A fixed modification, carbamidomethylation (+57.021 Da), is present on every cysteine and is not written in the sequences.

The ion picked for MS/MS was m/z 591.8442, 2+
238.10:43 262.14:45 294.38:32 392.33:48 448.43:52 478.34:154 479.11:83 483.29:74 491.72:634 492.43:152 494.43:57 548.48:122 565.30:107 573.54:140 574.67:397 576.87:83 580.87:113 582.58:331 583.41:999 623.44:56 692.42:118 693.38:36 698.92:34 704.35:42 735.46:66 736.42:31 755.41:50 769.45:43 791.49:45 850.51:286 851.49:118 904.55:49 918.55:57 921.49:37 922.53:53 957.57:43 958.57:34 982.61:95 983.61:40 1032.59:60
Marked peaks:
y2-NH3: 262.14
y3: 392.33
b4: 448.43
y8 2+: 491.72
y9 2+: 548.48
p-H2O 2+: 582.58
b6: 692.42
b6 M+1: 693.38
y6: 735.46
y6 M+1: 736.42
b7: 791.49
y7: 850.51
y7 M+1: 851.49
b8: 904.55
y8: 982.61
y8 M+1: 983.61
b9: 1032.59
Possible sequences:
1) SLK[Label:2H(4)]DEDVLQK[Label:2H(4)] (99%)
Molecular formula: C50H79[2H]8N13O19
Calculated mass: 1181.6743 Da
Precursor error: -0.4 ppm
Source protein: Very-long-chain enoyl-CoA reductase (TECR, Q9NZ01)
Protein positions: 58-67
Protein's organism: Homo sapiens
Residues whose order the peaks leave open: E5-D6

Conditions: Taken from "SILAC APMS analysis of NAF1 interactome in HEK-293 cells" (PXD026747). The sample originates from Homo sapiens. Sample conditions: strain: Flp-In T-REx 293; material: cells; time: 3 h induction. The proteins underwent trypsin digestion. What were the spectra measured on? LTQ Orbitrap Elite. Low-resolution MS/MS; allow 0.5 m/z on fragment masses.